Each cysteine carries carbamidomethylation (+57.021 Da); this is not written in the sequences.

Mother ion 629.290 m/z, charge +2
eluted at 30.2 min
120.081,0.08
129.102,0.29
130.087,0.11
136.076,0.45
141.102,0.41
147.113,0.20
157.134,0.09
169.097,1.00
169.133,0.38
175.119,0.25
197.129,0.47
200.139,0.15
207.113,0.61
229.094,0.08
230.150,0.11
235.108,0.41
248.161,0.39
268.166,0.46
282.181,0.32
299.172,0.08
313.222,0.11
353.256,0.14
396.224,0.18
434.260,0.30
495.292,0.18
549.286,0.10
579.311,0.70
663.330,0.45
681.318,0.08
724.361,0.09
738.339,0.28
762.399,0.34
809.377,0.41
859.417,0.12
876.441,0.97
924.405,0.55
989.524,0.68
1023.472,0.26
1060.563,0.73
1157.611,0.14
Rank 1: AYVDAGYEVDR (very high)
PTMs: none | Molecular formula: C55H80N14O20 | Monoisotopic mass: 1256.5673 Da | Intensity explained: 25% | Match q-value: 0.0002 | Observed mass: 1256.565 Da | Stretches of unproven order: A1-Y2, Y7-D10
Matched peaks:
136.076 Y immonium
175.119 y1
207.113 a2
235.108 b2
681.318 y5
738.339 y6
809.377 y7
924.405 y8
1023.472 y9

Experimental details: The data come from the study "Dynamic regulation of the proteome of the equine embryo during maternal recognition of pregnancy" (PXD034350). In terms of species, the sample is from Equus caballus. Sample conditions: material: embryo (conceptus). Peptides were produced with trypsin as the protease. Instrument = Q Exactive HF; fragmentation = HCD.